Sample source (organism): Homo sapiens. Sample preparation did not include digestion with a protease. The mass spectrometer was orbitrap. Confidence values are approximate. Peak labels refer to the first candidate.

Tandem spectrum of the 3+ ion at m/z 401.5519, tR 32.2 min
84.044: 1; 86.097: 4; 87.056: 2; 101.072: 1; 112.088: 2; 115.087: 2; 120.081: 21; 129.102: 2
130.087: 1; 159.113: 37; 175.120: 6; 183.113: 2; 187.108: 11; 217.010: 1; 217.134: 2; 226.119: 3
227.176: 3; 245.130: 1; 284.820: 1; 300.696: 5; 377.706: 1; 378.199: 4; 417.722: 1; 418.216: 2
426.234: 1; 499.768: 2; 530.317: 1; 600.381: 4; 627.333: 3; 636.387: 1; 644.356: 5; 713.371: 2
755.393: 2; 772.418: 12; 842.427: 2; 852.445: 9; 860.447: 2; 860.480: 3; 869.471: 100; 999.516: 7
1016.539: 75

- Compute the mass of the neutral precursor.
  1201.634 Da, i.e. (m/z − 1.00728) × 3.

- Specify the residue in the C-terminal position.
  Arginine [R].

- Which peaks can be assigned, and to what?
  175.120 y1 | 530.317 y5 | 644.356 y6 | 772.418 y7 | 869.471 y8 | 1016.539 y9 | 187.108 b2 | 627.333 y6-NH3 | 755.393 y7-NH3 | 378.199 y7-NH3++ | 852.445 y8-NH3 | 999.516 y9-NH3 | 159.113 a2 | 217.134 internal-FP-CO | 226.119 internal-PQ | 245.130 internal-FP | 84.044 imm. Q-NH3 | 87.056 imm. N | 101.072 imm. Q | 112.088 imm. R-NH3 | 120.081 imm. F

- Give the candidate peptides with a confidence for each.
  SVFPQNGAARR, probability 99%

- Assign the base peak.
  m/z 869.471: y8, the last 8 residues (PQNGAARR), charge 1+.

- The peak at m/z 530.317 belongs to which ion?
  The peak at m/z 530.317 belongs to y5, i.e. the last 5 residues (GAARR), charge 1+.

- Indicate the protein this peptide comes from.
  Histone acetyltransferase KAT5 (KAT5, Q92993), residues 168 to 178.

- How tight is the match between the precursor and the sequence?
  Theory gives m/z 401.5511; the error is then +1.9 ppm.